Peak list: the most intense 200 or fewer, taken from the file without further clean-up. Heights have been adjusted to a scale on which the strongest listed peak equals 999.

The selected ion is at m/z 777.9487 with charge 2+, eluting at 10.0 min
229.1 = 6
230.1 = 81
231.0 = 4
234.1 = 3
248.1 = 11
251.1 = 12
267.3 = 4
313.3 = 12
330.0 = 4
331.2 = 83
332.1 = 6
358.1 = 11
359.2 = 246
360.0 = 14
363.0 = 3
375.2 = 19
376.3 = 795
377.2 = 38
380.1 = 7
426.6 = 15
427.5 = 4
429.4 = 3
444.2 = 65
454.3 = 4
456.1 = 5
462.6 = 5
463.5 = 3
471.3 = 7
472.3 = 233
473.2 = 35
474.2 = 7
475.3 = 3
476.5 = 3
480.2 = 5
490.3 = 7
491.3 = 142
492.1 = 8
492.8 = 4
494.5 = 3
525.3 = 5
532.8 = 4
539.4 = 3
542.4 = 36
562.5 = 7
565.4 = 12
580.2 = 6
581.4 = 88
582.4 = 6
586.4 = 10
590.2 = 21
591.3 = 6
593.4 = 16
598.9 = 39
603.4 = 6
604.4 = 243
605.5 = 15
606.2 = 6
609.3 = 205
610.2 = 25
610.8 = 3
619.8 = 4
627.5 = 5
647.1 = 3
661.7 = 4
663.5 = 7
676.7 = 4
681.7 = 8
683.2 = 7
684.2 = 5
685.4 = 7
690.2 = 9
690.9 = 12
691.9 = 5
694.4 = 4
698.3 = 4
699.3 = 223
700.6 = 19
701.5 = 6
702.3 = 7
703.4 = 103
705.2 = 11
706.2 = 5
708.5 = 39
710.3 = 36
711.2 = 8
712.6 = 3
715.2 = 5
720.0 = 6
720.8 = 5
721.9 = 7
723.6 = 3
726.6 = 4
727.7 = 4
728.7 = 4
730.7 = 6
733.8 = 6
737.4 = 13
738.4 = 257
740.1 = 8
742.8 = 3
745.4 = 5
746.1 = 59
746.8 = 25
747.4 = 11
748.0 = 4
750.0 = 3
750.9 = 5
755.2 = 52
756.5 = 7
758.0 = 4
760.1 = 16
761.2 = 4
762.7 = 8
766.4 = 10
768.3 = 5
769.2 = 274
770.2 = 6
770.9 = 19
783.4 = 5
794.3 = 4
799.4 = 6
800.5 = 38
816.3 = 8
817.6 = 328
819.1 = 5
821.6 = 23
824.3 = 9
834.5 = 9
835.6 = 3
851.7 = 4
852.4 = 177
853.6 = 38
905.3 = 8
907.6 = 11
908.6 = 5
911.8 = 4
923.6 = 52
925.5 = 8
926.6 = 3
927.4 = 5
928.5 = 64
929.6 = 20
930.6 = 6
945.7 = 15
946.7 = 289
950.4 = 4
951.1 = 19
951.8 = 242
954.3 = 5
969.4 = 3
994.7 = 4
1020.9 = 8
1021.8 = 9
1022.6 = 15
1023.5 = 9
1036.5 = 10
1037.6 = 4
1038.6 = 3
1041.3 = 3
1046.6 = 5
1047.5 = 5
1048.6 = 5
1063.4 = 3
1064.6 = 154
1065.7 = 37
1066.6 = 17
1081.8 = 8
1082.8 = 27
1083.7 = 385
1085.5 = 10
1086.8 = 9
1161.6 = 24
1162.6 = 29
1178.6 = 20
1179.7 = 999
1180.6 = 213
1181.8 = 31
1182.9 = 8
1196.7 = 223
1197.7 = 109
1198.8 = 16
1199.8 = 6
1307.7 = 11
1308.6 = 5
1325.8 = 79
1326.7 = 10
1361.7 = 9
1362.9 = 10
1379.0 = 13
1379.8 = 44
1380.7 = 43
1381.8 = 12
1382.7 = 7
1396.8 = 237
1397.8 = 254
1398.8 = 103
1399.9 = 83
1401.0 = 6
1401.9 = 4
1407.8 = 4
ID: (+229.16)-ELHENVLDK(+229.16) [0.99]
Formula: C63[13C]8H117N15[15N]2O21
Error: +0.6 ppm
Explained intensity: 68%
Bonds covered: 8 of 8
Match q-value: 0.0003
Protein: 17S U2 SnRNP complex component HTATSF1 (HTATSF1, O43719)
Protein positions: 582-590
Explained peaks:
376.3,y(1)
491.3,y(2)
604.4,y(3)
703.4,y(4)
817.6,y(5)
946.7,y(6)
1083.7,y(7)
542.4,y(7) 2+
1196.7,y(8)
598.9,y(8) 2+
359.2,b(1)
472.3,b(2)
609.3,b(3)
738.4,b(4)
852.4,b(5)
1064.6,b(7)
1179.7,b(8)
800.5,y(5)-NH3
928.5,y(6)-H2O
1161.6,b(8)-H2O
1162.6,b(8)-NH3
331.2,a(1)
444.2,a(2)
581.4,a(3)
710.3,a(4)
769.2,precursor-H2O 2+
360.0,b(1) 13C
377.2,y(1) 13C
492.1,y(2) 13C
605.5,y(3) 13C
610.2,b(3) 13C
853.6,b(5) 13C
929.6,y(6)-H2O 13C
1180.6,b(8) 13C
1197.7,y(8) 13C

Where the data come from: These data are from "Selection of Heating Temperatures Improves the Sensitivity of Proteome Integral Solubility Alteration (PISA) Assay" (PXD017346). Biological source: Homo sapiens. The protease used was trypsin. Measured on Orbitrap Fusion (CID). Fragment m/z values are accurate only to about 0.5.